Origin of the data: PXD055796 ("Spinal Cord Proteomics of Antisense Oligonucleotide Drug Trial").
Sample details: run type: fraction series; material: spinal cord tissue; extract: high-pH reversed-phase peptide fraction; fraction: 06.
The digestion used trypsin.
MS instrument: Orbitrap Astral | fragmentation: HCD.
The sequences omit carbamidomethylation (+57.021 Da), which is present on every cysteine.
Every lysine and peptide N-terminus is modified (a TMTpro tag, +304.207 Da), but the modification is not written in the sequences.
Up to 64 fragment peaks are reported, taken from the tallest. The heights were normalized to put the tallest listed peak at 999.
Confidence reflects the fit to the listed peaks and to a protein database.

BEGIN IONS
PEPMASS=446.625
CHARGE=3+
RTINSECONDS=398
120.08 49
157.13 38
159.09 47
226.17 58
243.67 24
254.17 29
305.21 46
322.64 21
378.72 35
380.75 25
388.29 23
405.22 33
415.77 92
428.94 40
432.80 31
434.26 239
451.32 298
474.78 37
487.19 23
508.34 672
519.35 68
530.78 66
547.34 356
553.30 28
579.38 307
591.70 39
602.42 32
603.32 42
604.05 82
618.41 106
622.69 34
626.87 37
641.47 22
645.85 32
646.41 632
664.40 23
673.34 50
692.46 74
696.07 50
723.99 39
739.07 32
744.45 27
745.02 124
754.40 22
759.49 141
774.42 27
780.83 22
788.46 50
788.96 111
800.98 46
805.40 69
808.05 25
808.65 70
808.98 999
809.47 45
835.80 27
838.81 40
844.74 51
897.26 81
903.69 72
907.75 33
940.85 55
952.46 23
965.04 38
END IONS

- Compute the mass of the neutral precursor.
  The expression (m/z − 1.00728) × 3 evaluates to 1336.853 Da.

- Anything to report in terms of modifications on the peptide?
  The answer is no.

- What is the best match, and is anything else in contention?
  ELVLAGK
Posterior probability: 0.99

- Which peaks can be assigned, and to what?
  y1	451.32
y1^2	226.17
y2	508.34
y3	579.38
y4	692.46
b1	434.26
b2	547.34
b3	646.41
b4	759.49
a2	519.35
a3	618.41
tag ion	305.21

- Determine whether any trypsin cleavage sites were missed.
  Count: 0.

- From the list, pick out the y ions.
  y1, y2, y3 and y4.

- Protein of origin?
  Dynactin subunit 4 (DCTN4, Q9UJW0), residues 364 to 370.